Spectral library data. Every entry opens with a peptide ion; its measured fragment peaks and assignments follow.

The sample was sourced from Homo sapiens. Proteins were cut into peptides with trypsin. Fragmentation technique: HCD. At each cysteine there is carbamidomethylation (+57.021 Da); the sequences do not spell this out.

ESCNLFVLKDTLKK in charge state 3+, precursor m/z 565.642
120.081 89 immonium F
126.055 26
129.102 100 y1-H2O
130.086 34 y1-NH3
133.043 54 immonium C(cam)
136.076 24
139.050 6
147.113 46 y1
154.050 5
167.093 6
171.076 27
175.119 7
176.107 6
181.061 10
183.113 5
184.072 6
185.165 8
186.124 8
189.087 10 a2
193.097 7
197.129 9
199.071 20 b2-H2O
200.139 20 NL-CO internal
204.134 11
217.082 5 b2
219.149 14 FV-CO internal
226.119 7
228.134 11 NL internal
230.059 5 SC-H2O internal
233.165 8 LF-CO internal
242.186 10 LK internal
247.145 7 FV internal
248.071 6 SC internal
261.159 10 LF internal
272.172 21
275.081 21 CN internal
275.171 14
275.208 14 y2
337.115 8
341.091 28
359.101 8 b3-H2O
366.736 5 y6 2+
375.202 9 NLF internal
388.165 9 CNL internal
423.276 10 y7 2+
458.261 7 LKDT internal
472.811 10 y8 2+
489.340 11 y4
546.345 20 y9 2+
551.324 7
586.228 9 b5-H2O
586.359 7 y5-H2O
589.335 8
602.888 11 y10 2+
604.367 17 y5
651.397 7 y11-NH3 2+
659.909 10 y11 2+
732.461 21 y6
740.424 6
845.546 27 y7
900.516 8
944.612 19 y8
945.604 9
1091.690 12 y9
Estimated confidence: near certain